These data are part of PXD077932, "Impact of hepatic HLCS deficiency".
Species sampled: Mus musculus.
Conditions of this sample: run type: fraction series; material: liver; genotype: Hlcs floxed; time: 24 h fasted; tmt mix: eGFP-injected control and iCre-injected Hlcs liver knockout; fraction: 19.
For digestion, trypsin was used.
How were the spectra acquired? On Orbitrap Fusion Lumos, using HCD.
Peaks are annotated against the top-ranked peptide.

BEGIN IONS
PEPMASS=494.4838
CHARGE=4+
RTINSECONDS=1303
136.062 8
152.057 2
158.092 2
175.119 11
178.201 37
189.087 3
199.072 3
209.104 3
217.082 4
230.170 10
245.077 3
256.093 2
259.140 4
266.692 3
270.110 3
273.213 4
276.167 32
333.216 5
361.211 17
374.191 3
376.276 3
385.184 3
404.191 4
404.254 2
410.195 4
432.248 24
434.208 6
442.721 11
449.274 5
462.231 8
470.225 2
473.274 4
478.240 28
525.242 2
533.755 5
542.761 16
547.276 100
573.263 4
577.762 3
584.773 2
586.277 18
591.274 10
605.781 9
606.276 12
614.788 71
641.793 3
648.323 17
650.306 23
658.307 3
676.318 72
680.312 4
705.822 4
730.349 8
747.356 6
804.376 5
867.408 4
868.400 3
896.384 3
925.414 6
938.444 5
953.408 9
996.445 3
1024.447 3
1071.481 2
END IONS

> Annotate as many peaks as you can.
y1 +R = 175.119, y2 +T = 276.167, y4 +GE = 462.231, y5 +E = 591.274, y6^2 +R = 374.191, y7^2 +H = 442.721, y8^2 +A = 478.240, y9^2 +E = 542.761, y10^2 +S = 586.277, y11^3 +G = 410.195, y12^2 +A = 650.306, b1 +(+229.16)-M = 361.211, b2 +A = 432.248, b3 +D = 547.276, b4 +E = 676.318, b5 +A = 747.356, b6 +G = 804.376, y1-NH3 = 158.092, y2-NH3 = 259.140, y5-H2O = 573.263, y6-NH3 = 730.349, y7-NH3 = 867.408, y7-NH3^2 = 434.208, y8-NH3 = 938.444, y9-H2O^2 = 533.755, y10-NH3^2 = 577.762, y11-NH3^2 = 606.276, y12-NH3^2 = 641.793, y13-H2O^2 = 705.822, b4-H2O = 658.307, a1 = 333.216, a2 = 404.254, a4 = 648.323, int. SE-CO = 189.087, int. SE-H2O = 199.072, int. AH = 209.104, int. SE = 217.082, int. DE = 245.077, intact tag = 230.170

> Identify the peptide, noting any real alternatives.
  (+229.16)-MADEAGSEAHREGETR, 99%

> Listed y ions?
y1, y2, y4, y5, y6, y7, y8, y9, y10, y11 and y12.

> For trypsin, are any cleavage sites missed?
The sequence shows 1: after R11.

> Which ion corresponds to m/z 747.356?
Assignment for m/z 747.356: b5, i.e. the first 5 residues (MADEA), charge 1+.

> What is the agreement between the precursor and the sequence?
The calculated m/z is 494.4839, so the error is -0.2 ppm.